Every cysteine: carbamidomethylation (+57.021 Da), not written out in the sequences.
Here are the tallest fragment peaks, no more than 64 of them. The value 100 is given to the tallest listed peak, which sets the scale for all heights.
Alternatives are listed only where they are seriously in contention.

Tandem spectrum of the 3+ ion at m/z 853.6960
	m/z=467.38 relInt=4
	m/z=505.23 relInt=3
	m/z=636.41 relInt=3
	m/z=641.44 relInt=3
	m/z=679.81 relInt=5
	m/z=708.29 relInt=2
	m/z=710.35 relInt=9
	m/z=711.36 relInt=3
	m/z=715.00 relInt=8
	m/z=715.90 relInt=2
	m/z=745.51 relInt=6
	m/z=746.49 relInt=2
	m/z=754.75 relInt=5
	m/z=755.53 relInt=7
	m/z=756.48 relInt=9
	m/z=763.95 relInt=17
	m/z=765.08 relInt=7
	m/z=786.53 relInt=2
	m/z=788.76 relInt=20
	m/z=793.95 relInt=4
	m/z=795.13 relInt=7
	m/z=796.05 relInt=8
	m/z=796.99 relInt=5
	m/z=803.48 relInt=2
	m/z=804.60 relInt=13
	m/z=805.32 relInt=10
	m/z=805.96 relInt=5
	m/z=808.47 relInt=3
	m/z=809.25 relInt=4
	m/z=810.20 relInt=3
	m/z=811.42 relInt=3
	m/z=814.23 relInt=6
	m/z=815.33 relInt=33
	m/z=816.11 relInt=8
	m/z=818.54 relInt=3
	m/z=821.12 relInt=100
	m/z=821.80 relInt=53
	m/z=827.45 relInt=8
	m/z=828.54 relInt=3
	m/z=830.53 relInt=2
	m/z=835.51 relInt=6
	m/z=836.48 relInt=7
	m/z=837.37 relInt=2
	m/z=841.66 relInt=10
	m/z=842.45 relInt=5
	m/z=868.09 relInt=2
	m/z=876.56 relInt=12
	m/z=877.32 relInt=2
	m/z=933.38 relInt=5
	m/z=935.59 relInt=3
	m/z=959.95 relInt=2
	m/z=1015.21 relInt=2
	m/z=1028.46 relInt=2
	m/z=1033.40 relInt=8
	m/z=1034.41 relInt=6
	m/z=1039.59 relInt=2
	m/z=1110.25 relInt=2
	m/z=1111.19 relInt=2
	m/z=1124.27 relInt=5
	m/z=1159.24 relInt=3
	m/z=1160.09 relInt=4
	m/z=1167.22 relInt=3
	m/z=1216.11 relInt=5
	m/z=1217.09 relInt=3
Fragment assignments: 505.23: y4, 836.48: y7 +SED, 933.38: y8 +P, 679.81: y12^2, 763.95: y14^2 +PA, 876.56: y16^2 +PQ, 959.95: y17^2 +S[+79.9663], 1216.11: y23^2, 641.44: b7, 808.47: b8 +S[+79.9663], 1033.40: b10 +PQ, 827.45: y16-H3PO4^2, 710.35: b8-H3PO4, 821.12: precursor-H3PO4^3, 711.36: b8-H3PO4 13C, 837.37: y7 13C, 1034.41: b10 13C
Likeliest peptide: KLAAGAES[+79.9663]PQPASGNS[+79.9663]PSEDDRSK
Estimated confidence: fairly high
Other possibilities: KLAAGAES[+79.9663]PQPAS[+79.9663]GNSPSEDDRSK [very low]
Formula: C97H161N31O46P2; Mass error: -1.0 ppm; Matched intensity: 39%; Bond coverage: 8 of 23; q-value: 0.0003; Organism: Mus musculus; Residues whose order the peaks leave open: L2-E7, P9-Q10, P11-A12, S13-S16, S18-D20, D21-K24

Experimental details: Organism of origin: Mus musculus. Conditions of this sample: material: hippocampus; time: 9 months of age; extract: TiO2-enriched phosphopeptides. Proteins were cut into peptides with trypsin. MS instrument: LTQ Orbitrap Elite | fragmentation: CID. Low-resolution MS/MS; allow 0.5 m/z on fragment masses.